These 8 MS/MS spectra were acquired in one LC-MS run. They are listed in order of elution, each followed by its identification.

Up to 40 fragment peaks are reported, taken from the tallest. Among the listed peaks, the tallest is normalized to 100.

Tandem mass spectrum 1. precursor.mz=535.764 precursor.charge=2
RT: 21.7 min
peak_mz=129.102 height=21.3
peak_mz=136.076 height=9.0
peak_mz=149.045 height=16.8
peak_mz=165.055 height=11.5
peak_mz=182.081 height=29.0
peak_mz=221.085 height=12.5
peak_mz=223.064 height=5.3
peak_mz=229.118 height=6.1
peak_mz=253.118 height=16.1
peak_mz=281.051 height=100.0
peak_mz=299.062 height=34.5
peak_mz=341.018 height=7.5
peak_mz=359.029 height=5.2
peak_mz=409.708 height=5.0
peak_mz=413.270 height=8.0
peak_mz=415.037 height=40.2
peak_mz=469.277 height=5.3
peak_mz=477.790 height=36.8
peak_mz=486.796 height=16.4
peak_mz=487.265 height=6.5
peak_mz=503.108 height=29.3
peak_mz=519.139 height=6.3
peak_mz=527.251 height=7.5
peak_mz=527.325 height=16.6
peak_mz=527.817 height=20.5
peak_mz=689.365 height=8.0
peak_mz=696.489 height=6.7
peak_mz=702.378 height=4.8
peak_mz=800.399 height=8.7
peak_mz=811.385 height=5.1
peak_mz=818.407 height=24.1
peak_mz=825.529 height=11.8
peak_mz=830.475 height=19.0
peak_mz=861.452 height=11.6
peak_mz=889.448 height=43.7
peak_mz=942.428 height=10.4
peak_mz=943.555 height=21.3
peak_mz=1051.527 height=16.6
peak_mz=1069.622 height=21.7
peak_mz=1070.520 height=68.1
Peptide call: KMKETAEAY, 99%
Modifications: none | Molecular formula: C46H75N11O16S | Calculated monoisotopic mass: 1069.5114 Da | Cleavages seen: 5 of 8
Fragment matches:
* 1070.520 = p
* 889.448 = b8
* 182.081 = y1
* 818.407 = b7
* 253.118 = y2
* 861.452 = a8
* 942.428 = y8
* 136.076 = immonium Y
* 800.399 = b7-H2O
* 689.365 = b6
* 527.251 = p-NH3²⁺
* 811.385 = y7
* 409.708 = b7²⁺
Another precursor seems to contribute: KLKRAVEEV/2 at m/z 536.33, with b6 696.489, y6 702.378, b7 825.529, y7 830.475, y8 943.555

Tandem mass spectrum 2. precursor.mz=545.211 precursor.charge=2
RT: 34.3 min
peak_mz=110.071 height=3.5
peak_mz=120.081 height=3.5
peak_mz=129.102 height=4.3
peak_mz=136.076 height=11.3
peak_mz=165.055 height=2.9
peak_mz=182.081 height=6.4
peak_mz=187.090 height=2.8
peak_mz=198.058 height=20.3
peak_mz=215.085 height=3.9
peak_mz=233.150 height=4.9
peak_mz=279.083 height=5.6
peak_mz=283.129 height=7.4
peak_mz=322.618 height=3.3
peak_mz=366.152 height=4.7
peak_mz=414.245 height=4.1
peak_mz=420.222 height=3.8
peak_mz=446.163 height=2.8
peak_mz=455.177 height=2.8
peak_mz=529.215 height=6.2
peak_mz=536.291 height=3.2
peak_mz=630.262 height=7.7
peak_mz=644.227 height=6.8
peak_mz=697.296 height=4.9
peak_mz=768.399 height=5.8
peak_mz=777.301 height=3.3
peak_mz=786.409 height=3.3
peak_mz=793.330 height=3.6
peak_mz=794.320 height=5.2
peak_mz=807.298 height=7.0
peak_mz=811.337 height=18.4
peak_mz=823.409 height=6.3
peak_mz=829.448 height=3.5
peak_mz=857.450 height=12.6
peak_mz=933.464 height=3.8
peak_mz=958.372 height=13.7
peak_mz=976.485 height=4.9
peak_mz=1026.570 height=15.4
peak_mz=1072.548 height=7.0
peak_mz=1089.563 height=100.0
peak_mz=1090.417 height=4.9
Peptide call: MM(ox)NGGHYTY, 85%; M(ox)MNGGHYTY, 10%
Modifications: oxidation on M2 | Molecular formula: C46H64N12O15S2 | Calculated monoisotopic mass: 1088.4056 Da | Cleavages seen: 6 of 8 | Organism: Homo sapiens
Fragment matches, taking the likeliest candidate:
* 811.337 = y7
* 958.372 = y8
* 136.076 = immonium Y
* 283.129 = y2
* 807.298 = b7
* 644.227 = b6
* 182.081 = y1
* 279.083 = b2
* 697.296 = y6
* 366.152 = NGGH internal
* 215.085 = b2-CH4SO
* 793.330 = y7-H2O
* 110.071 = immonium H
* 322.618 = b6²⁺
* 446.163 = b8-NH3²⁺

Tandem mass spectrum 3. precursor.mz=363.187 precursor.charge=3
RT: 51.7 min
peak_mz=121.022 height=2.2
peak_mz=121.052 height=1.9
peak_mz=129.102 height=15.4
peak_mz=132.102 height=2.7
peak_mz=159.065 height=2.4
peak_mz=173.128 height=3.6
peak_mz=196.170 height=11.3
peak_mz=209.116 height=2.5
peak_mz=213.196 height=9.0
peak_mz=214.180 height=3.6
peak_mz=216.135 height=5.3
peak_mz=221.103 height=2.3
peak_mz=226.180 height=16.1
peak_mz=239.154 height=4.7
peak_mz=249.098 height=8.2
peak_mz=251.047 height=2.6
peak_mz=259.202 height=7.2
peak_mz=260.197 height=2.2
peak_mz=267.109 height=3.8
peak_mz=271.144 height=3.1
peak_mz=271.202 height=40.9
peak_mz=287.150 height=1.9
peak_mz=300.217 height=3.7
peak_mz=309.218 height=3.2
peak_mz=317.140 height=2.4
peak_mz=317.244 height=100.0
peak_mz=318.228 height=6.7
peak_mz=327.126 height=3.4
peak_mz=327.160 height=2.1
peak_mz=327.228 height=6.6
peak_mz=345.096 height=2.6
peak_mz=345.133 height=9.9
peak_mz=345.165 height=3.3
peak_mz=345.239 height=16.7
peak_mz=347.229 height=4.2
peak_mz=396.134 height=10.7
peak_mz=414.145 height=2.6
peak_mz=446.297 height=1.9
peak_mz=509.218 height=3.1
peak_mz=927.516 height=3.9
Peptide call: EHM(ox)LDVSKL, 90%
Modifications: oxidation on M3 | Molecular formula: C46H78N12O16S | Calculated monoisotopic mass: 1086.5379 Da | Cleavages seen: 6 of 8 | Organism: Homo sapiens
Fragment matches:
* 396.134 = b3-H2O
* 249.098 = b2-H2O
* 347.229 = y3
* 267.109 = b2
* 509.218 = b4-H2O
* 132.102 = y1
* 414.145 = b3
* 260.197 = y2
* 446.297 = y4

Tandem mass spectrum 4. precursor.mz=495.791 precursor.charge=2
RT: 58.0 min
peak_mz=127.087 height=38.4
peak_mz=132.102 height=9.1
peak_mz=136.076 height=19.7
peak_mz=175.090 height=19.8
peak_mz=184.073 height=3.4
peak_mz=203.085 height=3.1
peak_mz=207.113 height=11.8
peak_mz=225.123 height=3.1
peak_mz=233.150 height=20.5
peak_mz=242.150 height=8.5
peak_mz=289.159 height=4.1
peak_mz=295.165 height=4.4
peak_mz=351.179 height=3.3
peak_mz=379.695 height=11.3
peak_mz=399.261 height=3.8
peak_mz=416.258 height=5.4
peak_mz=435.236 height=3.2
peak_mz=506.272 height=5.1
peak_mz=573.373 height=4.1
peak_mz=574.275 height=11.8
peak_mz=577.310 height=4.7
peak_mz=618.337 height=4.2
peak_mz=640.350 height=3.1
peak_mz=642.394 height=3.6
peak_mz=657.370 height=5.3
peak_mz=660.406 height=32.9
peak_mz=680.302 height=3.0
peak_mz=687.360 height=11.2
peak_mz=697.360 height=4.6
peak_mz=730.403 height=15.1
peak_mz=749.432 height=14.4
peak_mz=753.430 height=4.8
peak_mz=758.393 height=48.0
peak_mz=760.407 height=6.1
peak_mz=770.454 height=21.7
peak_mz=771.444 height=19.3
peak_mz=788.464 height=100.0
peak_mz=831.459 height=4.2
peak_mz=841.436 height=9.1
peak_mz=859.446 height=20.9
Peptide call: IQVNHPAVL, 90%
Modifications: none | Molecular formula: C45H75N13O12 | Calculated monoisotopic mass: 989.5658 Da | Cleavages seen: 4 of 8 | Organism: Homo sapiens
Fragment matches:
* 749.432 = y7
* 132.102 = y1
* 242.150 = b2
* 760.407 = b7
* 399.261 = y4
* 225.123 = b2-NH3
Another precursor seems to contribute: AMQSRLATL/2 at m/z 495.77, with b2 203.085, y2 233.150, y5 573.373, b5 574.275, y6 660.406, b6 687.360, y7 788.464, b8 859.446

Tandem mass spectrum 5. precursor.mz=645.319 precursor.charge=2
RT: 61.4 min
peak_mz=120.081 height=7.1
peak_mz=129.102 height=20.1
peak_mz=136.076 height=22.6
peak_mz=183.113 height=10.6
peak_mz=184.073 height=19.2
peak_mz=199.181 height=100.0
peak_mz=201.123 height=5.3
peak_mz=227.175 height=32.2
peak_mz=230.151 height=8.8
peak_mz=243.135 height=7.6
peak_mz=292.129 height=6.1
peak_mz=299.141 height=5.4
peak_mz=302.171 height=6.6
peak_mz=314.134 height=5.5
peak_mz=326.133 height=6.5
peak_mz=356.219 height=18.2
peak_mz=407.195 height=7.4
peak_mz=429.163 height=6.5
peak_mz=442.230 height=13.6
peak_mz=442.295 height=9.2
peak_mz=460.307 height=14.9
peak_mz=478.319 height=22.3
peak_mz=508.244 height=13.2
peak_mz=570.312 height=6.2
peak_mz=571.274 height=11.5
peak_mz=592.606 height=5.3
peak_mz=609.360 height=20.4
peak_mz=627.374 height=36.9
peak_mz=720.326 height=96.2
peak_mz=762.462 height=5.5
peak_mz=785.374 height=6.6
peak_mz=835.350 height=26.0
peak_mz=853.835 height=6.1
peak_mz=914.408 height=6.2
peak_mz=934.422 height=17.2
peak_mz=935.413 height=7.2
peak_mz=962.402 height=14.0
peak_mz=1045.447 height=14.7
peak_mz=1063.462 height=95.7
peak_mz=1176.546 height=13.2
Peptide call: IIEVDPDTKEM, 99%
Modifications: none | Molecular formula: C55H92N12O21S | Calculated monoisotopic mass: 1288.6221 Da | Cleavages seen: 7 of 10 | Organism: Homo sapiens
Fragment matches:
* 199.181 = a2
* 720.326 = y6
* 1063.462 = y9
* 227.175 = b2
* 835.350 = y7
* 356.219 = b3
* 934.422 = y8
* 1045.447 = y9-H2O
* 442.230 = PDTK internal
* 508.244 = y4
* 1176.546 = y10
* 571.274 = PDTKE internal
* 230.151 = TK internal
* 243.135 = IE internal
* 407.195 = y3
* 429.163 = DPDT internal
* 570.312 = b5
* 314.134 = PDT internal

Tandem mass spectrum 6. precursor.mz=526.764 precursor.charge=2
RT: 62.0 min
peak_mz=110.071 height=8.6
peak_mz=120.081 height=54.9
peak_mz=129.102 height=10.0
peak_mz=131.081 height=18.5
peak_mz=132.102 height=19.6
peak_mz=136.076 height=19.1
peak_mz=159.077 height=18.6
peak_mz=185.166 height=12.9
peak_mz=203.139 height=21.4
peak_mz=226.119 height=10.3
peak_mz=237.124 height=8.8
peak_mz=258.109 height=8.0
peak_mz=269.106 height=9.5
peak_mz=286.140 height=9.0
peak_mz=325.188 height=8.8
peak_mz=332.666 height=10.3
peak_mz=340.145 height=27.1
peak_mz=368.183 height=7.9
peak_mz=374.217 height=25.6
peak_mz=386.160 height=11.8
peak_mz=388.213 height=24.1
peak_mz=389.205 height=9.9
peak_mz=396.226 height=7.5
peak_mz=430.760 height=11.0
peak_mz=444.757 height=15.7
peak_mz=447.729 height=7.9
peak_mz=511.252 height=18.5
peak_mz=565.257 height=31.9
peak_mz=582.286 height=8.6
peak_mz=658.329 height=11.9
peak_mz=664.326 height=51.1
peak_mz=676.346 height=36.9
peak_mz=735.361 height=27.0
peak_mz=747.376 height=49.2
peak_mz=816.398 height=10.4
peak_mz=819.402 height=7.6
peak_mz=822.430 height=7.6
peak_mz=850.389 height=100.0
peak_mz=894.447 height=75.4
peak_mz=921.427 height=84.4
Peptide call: MHAPQVADAI, 99%
Modifications: none | Molecular formula: C45H73N13O14S | Calculated monoisotopic mass: 1051.5121 Da | Cleavages seen: 7 of 9 | Organism: Homo sapiens
Fragment matches:
* 850.389 = b8
* 921.427 = b9
* 664.326 = b6
* 565.257 = b5
* 340.145 = b3
* 735.361 = b7
* 203.139 = y2
* 132.102 = y1
* 511.252 = PQVAD internal
* 332.666 = b6²⁺
* 226.119 = PQ internal
* 389.205 = y4
* 269.106 = b2
* 286.140 = VAD internal
* 325.188 = PQV internal
* 582.286 = PQVADA internal
* 110.071 = immonium H
* 258.109 = ADA internal
* 368.183 = b7²⁺
* 396.226 = APQV internal

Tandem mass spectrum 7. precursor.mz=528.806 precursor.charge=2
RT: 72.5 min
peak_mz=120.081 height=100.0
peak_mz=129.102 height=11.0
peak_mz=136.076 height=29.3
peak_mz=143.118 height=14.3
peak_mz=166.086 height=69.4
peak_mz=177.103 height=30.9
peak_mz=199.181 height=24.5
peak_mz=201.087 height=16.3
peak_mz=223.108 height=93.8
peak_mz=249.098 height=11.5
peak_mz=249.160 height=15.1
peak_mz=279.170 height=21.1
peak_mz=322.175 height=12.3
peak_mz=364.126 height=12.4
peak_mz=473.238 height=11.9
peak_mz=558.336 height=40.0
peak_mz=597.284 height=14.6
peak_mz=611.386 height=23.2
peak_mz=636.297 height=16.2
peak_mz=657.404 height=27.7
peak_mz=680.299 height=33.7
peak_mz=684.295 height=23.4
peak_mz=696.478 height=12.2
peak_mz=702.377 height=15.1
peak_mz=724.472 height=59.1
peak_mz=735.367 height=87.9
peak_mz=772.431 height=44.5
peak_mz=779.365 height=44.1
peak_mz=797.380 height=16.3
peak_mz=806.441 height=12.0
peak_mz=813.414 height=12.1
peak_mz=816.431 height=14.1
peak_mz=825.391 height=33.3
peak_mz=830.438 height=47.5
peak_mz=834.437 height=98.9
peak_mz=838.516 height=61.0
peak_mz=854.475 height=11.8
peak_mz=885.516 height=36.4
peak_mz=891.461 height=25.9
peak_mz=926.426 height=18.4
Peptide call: ILRDLINEA, 98%
Modifications: none | Molecular formula: C46H81N13O15 | Calculated monoisotopic mass: 1055.5975 Da | Cleavages seen: 4 of 8 | Organism: Homo sapiens
Fragment matches:
* 838.516 = b7
* 724.472 = b6
* 830.438 = y7
* 199.181 = a2
* 611.386 = b5
* 201.087 = y2-H2O
* 696.478 = a6
* 813.414 = y7-NH3
Another precursor seems to contribute: KTQDYVVGF/2 at m/z 528.77, with y1 166.086, y2 223.108, y3 322.175, b4 473.238, b5 636.297, b6 735.367, b7 834.437, b8 891.461

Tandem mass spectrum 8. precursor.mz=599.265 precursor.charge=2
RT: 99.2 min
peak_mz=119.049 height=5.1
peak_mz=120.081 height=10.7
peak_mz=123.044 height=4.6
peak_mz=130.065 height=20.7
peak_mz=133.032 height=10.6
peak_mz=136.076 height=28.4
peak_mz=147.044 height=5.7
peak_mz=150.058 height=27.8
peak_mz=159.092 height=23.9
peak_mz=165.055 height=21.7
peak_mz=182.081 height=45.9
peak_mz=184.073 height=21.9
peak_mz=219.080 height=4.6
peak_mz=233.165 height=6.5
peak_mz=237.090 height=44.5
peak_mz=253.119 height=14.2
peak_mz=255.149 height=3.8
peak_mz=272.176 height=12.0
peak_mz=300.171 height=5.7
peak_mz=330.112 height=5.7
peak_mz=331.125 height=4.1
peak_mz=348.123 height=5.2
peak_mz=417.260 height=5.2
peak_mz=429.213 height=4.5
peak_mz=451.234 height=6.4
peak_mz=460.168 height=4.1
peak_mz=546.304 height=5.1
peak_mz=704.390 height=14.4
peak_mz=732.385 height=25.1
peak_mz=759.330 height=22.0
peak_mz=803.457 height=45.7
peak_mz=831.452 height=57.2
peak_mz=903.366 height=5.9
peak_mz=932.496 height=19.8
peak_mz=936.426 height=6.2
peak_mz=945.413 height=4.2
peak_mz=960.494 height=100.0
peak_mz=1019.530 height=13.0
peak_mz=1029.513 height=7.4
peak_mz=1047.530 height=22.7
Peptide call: WIESQDWAY, 99%
Modifications: none | Molecular formula: C57H72N12O17 | Calculated monoisotopic mass: 1196.5138 Da | Cleavages seen: 5 of 8 | Organism: Homo sapiens
Fragment matches:
* 182.081 = y1
* 136.076 = immonium Y
* 159.092 = immonium W
* 759.330 = b6
* 253.119 = y2
* 272.176 = a2
* 300.171 = b2
* 429.213 = b3
* 945.413 = b7
* 331.125 = SQD internal
* 460.168 = ESQD internal
Another precursor seems to contribute: FLREWVESM/2 at m/z 598.79, with y1 150.058, y2 237.090, b3 417.260, b4 546.304, b5 732.385, b6 831.452, y7 936.426, b7 960.494, b8 1047.530

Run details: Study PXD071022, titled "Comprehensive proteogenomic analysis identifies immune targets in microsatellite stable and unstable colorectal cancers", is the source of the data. Origin (species): Homo sapiens. Sample conditions: material: primary tumor tissue (colon); clinical group: colorectal adenocarcinoma; extract: HLA class I peptides (W6/32 immunoprecipitation). Keep in mind that nobody digested this sample with a protease before measuring it. The experiment used Orbitrap Ascend as its mass spectrometer.